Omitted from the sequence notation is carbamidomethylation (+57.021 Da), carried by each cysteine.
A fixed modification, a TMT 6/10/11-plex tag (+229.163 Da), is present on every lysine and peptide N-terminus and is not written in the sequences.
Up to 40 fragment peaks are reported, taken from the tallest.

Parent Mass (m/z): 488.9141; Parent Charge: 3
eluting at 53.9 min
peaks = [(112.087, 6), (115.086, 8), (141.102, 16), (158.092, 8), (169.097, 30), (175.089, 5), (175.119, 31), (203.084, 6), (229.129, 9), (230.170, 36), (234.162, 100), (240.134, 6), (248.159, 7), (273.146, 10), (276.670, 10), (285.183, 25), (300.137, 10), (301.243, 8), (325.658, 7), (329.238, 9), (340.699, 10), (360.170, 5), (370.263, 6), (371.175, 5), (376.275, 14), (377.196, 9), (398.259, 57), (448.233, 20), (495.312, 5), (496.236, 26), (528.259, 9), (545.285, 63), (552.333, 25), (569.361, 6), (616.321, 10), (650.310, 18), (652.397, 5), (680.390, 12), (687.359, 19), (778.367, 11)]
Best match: VS(ph)PGQAAPAMAR - 99%
Monoisotopic mass: 1463.7159 Da
Error: +3.1 ppm
Matched intensity: 71%
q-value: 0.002
Taxon: Homo sapiens
Observed mass: 1463.720 Da
Annotated peaks: 545.285 (y(5)), 398.259 (b(2)-H3PO4), 230.170 (tag ion), 175.119 (y(1)), 169.097 (internal AP), 496.236 (b(2)), 552.333 (b(4)-H3PO4), 448.233 (y(4)), 687.359 (y(7)), 650.310 (b(4)), 141.102 (internal AP-CO), 680.390 (b(5)-H3PO4), 778.367 (b(5)), 300.137 (internal PAM), 273.146 (y(5)++), 616.321 (y(6)), 528.259 (y(5)-NH3), 229.129 (y(2)-NH3), 377.196 (y(3)), 329.238 (b(1)), 158.092 (y(1)-NH3), 301.243 (a(1)), 203.084 (internal AM), 240.134 (internal AAP), 112.087 (immonium R-NH3), 495.312 (b(3)-H3PO4), 371.175 (internal APAM), 175.089 (internal AM-CO), 360.170 (y(3)-NH3)

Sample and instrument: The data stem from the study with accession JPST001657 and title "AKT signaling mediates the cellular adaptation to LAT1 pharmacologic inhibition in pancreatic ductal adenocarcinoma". Organism(s): Homo sapiens. The digest was prepared with trypsin. The data come from Q Exactive.